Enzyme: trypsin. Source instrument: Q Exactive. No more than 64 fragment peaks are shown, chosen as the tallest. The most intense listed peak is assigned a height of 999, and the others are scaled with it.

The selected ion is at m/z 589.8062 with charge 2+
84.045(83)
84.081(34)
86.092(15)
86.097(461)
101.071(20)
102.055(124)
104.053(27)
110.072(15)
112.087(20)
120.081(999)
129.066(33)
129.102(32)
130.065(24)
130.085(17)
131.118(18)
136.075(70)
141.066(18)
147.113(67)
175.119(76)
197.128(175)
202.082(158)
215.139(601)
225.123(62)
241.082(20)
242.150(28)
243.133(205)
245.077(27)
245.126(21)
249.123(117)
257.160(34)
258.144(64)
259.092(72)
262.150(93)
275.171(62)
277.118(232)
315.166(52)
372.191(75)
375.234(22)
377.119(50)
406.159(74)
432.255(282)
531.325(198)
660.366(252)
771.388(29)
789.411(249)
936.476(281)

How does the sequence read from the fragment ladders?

Precursor: m/z 589.8062; charge: 2+; neutral mass: 1177.598 Da.

y series, read from the C-terminus, starting from water plus a proton (19.018):
y1 175.119: +156.101 = R
y2 262.150: +87.031 = S
y3 375.234: +113.084 = L/I
y4 432.255: +57.021 = G
y5 531.325: +99.070 = V
y6 660.366: +129.041 = E
y7 789.411: +129.045 = E
y8 936.476: +147.065 = F
From the last y ion to the whole peptide (MH+): 242.13 = perhaps E + L/I, or K + N (order unknown)

From these steps alone: [gap 242.13]FEEVGLSR. I and L are not distinguished.

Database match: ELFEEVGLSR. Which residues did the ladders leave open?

242.13 = EL (calculated 242.127)
The whole peptide comes to 1177.598 Da, against 1177.598 measured.

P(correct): 0.99
Labelled peaks: y1 at 175.119, y2 at 262.150, y3 at 375.234, y4 at 432.255, y5 at 531.325, y6 at 660.366, y7 at 789.411, y8 at 936.476, b2 at 243.133, y2-NH3 at 245.126, y5-H2O 2+ at 257.160, b2-H2O at 225.123, b3-H2O at 372.191, a1 at 102.055, a2 at 215.139, internal-EE-H2O at 241.082, internal-FE-CO at 249.123, internal-GLS at 258.144, internal-EE at 259.092, internal-FE at 277.118, internal-FEE at 406.159, imm(E-H2O) at 84.045, imm(L/I) at 86.097, imm(R-NH3) at 112.087, imm(F) at 120.081